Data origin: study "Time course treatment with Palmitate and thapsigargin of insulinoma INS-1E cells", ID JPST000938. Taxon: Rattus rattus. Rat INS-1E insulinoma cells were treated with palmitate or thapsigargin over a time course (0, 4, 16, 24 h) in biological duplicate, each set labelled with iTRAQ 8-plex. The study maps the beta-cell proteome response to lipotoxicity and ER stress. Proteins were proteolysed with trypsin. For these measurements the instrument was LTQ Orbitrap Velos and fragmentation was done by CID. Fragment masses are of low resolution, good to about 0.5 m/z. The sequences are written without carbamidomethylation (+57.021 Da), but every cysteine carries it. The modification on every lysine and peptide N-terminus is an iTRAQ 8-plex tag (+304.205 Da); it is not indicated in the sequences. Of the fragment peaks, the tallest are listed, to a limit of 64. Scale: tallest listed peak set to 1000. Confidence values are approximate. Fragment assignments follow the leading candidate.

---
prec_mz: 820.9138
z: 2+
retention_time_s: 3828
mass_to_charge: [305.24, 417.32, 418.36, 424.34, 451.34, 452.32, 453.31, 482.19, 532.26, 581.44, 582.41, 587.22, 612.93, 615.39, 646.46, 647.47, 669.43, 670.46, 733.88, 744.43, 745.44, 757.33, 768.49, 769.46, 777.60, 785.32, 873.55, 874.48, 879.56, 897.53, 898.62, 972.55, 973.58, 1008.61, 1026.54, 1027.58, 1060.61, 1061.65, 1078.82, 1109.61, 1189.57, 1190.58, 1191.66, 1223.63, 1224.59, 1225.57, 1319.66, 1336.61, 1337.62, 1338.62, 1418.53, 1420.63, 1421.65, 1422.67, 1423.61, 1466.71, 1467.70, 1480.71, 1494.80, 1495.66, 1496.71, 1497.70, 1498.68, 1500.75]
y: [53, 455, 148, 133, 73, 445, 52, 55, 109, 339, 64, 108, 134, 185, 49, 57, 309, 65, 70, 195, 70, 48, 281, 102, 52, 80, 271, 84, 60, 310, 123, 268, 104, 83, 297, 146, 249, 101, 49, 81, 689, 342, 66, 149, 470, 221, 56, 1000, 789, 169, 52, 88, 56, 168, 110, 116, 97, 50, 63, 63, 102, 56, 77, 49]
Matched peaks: 417.32 y3 +LER, 532.26 y4 +D, 669.43 y5 +H, 768.49 y6 +V, 897.53 y7 +E, 1026.54 y8 +E, 1189.57 y9 +Y, 452.32 b1 +F, 615.39 b2 +Y, 744.43 b3 +E, 873.55 b4 +E, 972.55 b5 +V, 1109.61 b6 +H, 1224.59 b7 +D, 612.93 b7++, 1466.71 b9 +LE, 733.88 b9++, 879.56 y7-H2O, 1008.61 y8-H2O, 1319.66 b8-H2O, 424.34 a1, 418.36 y3 M+1, 453.31 b1 M+1, 670.46 y5 M+1, 745.44 b3 M+1, 769.46 y6 M+1, 874.48 b4 M+1, 898.62 y7 M+1, 973.58 b5 M+1, 1027.58 y8 M+1, 1190.58 y9 M+1, 1225.57 b7 M+1, 1467.70 b9 M+1
Top hit: FYEEVHDLER
Probability: 0.99
Modifications: only the fixed ones | Elemental formula: C67[13C]7H109N18[15N]O23 | Calculated mass: 1639.8149 Da | Share of listed intensity explained: 59% | Cleavages seen: 8 of 9 | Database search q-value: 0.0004